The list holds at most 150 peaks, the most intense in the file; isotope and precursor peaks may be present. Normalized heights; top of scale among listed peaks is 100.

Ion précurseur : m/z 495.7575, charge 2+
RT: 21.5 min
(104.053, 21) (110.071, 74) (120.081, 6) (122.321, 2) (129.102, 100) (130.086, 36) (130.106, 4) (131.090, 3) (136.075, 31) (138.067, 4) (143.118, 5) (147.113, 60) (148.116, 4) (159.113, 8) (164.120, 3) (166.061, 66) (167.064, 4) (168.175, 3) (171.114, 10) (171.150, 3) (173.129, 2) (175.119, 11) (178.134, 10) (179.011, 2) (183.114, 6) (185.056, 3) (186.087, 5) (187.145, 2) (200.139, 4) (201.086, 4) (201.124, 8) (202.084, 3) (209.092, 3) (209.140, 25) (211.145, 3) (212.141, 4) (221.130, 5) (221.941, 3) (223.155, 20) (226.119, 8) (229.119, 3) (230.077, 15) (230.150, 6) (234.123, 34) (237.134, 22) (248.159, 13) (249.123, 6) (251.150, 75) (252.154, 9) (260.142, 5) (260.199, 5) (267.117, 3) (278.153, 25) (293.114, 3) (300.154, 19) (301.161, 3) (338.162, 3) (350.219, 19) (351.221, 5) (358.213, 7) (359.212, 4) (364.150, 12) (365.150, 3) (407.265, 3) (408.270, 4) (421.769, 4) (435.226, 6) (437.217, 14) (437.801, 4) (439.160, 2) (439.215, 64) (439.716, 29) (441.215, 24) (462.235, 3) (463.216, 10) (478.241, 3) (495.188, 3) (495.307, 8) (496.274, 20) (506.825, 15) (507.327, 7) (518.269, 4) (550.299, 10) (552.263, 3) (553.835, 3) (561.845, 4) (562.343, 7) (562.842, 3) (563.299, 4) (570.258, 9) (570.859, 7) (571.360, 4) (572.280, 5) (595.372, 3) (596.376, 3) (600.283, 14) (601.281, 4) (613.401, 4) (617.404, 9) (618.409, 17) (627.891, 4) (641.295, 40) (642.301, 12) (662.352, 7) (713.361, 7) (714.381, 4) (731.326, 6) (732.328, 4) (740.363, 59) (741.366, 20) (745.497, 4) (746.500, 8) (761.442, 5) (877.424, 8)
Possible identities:
#1 IHVAEYMK [65%]
#2 LHVAEYMK [30%]
The I/L forms fit the peaks equally well.
Measured neutral mass: 989.500 Da
Fragment annotation (first sequence): 129.10 = y1-18; 251.15 = b2; 110.07 = immonium H; 439.22 = y7(2+); 147.11 = y1; 740.36 = y6; 641.30 = y5; 130.09 = y1-17; 136.08 = immonium Y; 439.72 = y7(2+) iso1; 278.15 = y2; 209.14 = int. HV-28; 441.22 = y3; 237.13 = int. HV; 104.05 = immonium M; 223.16 = a2; 741.37 = y6 iso1; 300.15 = int. VAE; 350.22 = b3; 437.22 = int. HVAE; 364.15 = int. AEY; 642.30 = y5 iso1; 550.30 = b5; 171.11 = int. VA; 463.22 = int. VAEY; 252.15 = b2 iso1; 570.26 = y4; 877.42 = y7; 713.36 = b6; 351.22 = b3 iso1; 260.14 = y2-18; 143.12 = int. VA-28; 148.12 = y1 iso1; 130.11 = y1-18 iso1; 201.09 = int. AE; 495.19 = int. AEYM; 293.11 = int. EY; 131.09 = y1-17 iso1

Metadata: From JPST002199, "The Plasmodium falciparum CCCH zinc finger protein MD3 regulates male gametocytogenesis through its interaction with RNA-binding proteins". Experimental condition: organism: Plasmodium falciparum. Digested with trypsin. Fragmentation by HCD.